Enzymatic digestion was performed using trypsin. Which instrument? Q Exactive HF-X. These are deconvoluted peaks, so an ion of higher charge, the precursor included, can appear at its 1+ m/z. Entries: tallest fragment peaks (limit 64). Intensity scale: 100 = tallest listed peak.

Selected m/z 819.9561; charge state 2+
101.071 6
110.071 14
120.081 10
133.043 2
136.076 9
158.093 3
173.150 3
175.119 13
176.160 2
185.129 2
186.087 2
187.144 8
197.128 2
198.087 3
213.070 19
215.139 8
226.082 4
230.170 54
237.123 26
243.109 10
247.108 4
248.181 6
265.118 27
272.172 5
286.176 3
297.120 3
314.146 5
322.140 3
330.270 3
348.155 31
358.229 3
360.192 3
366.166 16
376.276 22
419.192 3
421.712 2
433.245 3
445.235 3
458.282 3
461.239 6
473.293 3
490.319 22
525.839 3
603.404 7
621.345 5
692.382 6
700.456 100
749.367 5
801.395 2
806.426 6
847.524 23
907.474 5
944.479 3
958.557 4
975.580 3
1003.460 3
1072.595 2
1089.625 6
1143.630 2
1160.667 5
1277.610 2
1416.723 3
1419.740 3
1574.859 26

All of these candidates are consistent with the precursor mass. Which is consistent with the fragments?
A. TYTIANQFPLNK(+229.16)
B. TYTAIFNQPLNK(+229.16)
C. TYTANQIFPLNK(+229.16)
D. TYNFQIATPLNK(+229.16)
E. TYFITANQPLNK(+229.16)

A
Per candidate, the matched b and y ions number 10 for A, 7 for B, 7 for C, 5 for D and 5 for E.

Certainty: near certain, 99%
Interpreted peaks:
* 700.456 = y4
* 230.170 = whole tag
* 348.155 = b3-H2O
* 265.118 = b2
* 237.123 = a2
* 847.524 = y5
* 490.319 = y2
* 376.276 = y1
* 366.166 = b3
* 120.081 = immonium F
* 243.109 = int(NQ)
* 136.076 = immonium Y
* 187.144 = int(TI-CO)
* 215.139 = int(TI)
* 603.404 = y3
* 101.071 = immonium Q
* 1089.625 = y7
* 461.239 = b4-H2O
* 1160.667 = y8
* 314.146 = int(ANQ)
* 247.108 = b2-H2O
* 958.557 = y6-NH3
* 975.580 = y6
* 158.093 = int(AN-CO)
* 473.293 = y2-NH3
* 286.176 = int(TIA)
* 197.128 = int(TI-H2O)
* 186.087 = int(AN)
* 185.129 = int(IA)
* 1072.595 = y7-NH3
* 1143.630 = y8-NH3